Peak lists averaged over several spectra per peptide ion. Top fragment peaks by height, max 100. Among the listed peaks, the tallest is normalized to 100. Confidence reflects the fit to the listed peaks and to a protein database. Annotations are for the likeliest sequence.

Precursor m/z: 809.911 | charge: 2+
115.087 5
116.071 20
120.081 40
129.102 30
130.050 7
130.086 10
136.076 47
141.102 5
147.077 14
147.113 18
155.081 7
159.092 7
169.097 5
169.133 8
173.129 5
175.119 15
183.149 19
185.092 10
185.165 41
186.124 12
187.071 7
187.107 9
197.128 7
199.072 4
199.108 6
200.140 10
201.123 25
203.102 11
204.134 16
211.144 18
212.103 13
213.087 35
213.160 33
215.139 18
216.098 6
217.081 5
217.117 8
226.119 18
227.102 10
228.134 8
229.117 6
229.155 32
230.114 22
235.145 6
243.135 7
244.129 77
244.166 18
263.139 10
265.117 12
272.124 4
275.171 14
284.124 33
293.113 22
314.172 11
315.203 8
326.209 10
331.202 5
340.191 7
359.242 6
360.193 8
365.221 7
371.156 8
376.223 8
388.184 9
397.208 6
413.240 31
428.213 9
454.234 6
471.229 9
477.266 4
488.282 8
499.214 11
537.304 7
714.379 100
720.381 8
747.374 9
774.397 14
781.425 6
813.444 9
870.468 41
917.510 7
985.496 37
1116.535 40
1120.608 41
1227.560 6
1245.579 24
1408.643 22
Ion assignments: [(136.076, "imm. Y"), (1120.608, "y10"), (213.087, "b2"), (284.124, "b3"), (129.102, "y1-H2O"), (1245.579, "b11"), (147.113, "y1"), (204.134, "y2"), (275.171, "y3"), (186.124, "y2-H2O"), (499.214, "b5"), (185.092, "a2"), (130.086, "y1-NH3"), (747.374, "int. PEIMLY"), (187.107, "y2-NH3"), (471.229, "int. PEIM"), (228.134, "int. VAG"), (371.156, "b4"), (376.223, "int. LYV"), (537.304, "y5"), (340.191, "int. PEI"), (781.425, "y7")]
Proposed sequence: PDASQPEIMLYVAGK (99%)
Formula: C72H115N17O23S
Matched intensity: 27%
Organism: Escherichia coli

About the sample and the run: Taxonomy: Escherichia coli. Spectra were acquired by HCD fragmentation.